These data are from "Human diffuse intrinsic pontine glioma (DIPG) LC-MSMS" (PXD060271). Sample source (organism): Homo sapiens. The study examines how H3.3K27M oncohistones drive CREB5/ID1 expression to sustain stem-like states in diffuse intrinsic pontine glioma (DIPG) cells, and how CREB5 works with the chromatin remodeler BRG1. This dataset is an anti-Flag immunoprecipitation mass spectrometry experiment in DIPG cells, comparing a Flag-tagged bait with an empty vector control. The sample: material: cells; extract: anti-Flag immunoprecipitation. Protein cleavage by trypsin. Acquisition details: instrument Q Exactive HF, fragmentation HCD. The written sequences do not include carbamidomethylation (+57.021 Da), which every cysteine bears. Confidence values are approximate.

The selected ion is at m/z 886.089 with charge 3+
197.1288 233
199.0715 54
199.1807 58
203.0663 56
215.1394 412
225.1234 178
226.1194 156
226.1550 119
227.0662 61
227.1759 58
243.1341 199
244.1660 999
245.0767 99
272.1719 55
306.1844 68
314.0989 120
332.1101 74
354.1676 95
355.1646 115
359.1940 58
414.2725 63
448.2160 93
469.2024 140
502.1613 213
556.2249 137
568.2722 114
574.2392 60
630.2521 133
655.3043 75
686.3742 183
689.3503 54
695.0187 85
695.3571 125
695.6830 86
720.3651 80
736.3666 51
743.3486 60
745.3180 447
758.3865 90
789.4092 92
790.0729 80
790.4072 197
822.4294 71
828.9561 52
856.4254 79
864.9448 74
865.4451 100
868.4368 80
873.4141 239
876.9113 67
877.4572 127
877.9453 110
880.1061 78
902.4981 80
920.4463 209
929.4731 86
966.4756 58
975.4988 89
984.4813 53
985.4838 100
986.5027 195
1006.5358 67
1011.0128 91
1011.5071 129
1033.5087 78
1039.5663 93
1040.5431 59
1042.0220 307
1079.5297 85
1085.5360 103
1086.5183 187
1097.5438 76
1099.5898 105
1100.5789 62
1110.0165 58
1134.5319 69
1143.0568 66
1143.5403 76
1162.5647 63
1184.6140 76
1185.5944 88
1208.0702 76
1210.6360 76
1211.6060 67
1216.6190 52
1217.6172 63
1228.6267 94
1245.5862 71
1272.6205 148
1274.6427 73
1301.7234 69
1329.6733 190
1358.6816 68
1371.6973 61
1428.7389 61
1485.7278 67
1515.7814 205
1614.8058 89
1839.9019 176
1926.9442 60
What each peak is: none
Sequences that fit: no reliable match
Measured neutral mass: 2655.245 Da